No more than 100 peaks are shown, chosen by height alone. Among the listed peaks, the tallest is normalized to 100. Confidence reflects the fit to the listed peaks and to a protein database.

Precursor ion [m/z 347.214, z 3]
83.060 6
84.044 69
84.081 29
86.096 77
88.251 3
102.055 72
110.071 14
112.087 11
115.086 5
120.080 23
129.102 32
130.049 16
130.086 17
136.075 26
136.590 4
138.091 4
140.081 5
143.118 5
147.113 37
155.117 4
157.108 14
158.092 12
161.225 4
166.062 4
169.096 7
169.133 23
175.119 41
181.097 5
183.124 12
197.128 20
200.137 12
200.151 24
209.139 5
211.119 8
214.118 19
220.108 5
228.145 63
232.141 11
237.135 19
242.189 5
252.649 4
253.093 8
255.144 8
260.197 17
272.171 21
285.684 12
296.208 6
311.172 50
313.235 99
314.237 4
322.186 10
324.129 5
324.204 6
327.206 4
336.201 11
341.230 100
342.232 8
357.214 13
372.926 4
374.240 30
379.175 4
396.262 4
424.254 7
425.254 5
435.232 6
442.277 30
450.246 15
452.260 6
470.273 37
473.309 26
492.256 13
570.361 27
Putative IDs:
#1 RALEPVNLK | firm
PTMs: none
Calculated mass: 1038.6186 Da
Protein: Ribosomal protein RPL3 (RPL3, A0A125YQV2)
Organism: Toxoplasma gondii
Observed mass: 1038.620 Da
Residues the ladder does not order: R1-A2
Annotation:
immonium E-H2O: 84.04
immonium K-NH3: 84.08
immonium L/I: 86.10
immonium E: 102.06
immonium R-NH3: 112.09
y1-H2O: 129.10
y1-NH3: 130.09
y1: 147.11
int. PV-CO: 169.13
int. PV: 197.13
a2: 200.15
b2-NH3: 211.12
int. VN: 214.12
b2: 228.15
y2: 260.20
y5++: 285.68
int. PVN: 311.17
a3: 313.24
a3 13C: 314.24
b3-NH3: 324.20
b3: 341.23
b3 13C: 342.23
y3-NH3: 357.21
y3: 374.24
int. PVNL: 424.25
a4: 442.28
b4-H2O: 452.26
b4: 470.27
y4: 473.31
y5: 570.36

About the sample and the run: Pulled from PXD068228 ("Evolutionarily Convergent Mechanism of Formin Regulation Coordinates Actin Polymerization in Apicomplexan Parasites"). Taxon: Toxoplasma gondii ME49. Recorded for this sample: strain: ME49; extract: in-gel tryptic digest. Proteolysis: trypsin. The spectra were recorded on Orbitrap Eclipse.